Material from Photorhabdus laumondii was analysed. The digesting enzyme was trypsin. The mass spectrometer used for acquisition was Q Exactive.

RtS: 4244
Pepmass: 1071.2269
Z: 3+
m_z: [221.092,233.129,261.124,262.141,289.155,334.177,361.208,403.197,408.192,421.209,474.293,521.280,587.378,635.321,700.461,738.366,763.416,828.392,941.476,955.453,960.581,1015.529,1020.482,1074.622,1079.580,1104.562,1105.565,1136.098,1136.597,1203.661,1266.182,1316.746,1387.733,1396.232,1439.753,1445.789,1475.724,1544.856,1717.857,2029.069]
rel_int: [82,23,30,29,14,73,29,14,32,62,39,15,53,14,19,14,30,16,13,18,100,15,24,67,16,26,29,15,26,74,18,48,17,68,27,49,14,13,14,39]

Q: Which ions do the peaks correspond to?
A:
y2 262.141
y3 361.208
y4 474.293
y5 587.378
y6 700.461
y8 960.581
y9 1074.622
y10 1203.661
y11 1316.746
y12 1445.789
y13 1544.856
y18 2029.069
y20++ 1136.098
y22++ 1266.182
y24++ 1396.232
y25++ 1439.753
b2 221.092
b3 334.177
b4 421.209
b7 828.392
b8 941.476
y24-NH3++ 1387.733
b4-H2O 403.197
internal-PY-CO 233.129
internal-PY 261.124
internal-PYF 408.192
internal-PYFI 521.280
internal-PYFIN 635.321
internal-PYFINK 763.416
y20++ iso1 1136.597

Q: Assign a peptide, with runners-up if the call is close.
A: GYLSPYFINKPENGSVELENPYILLVDK, probability 0.99

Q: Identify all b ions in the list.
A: b2, b3, b4, b7 and b8.

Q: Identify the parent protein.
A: Chaperonin GroEL (groEL, Q7MAZ7), residues 198 to 225.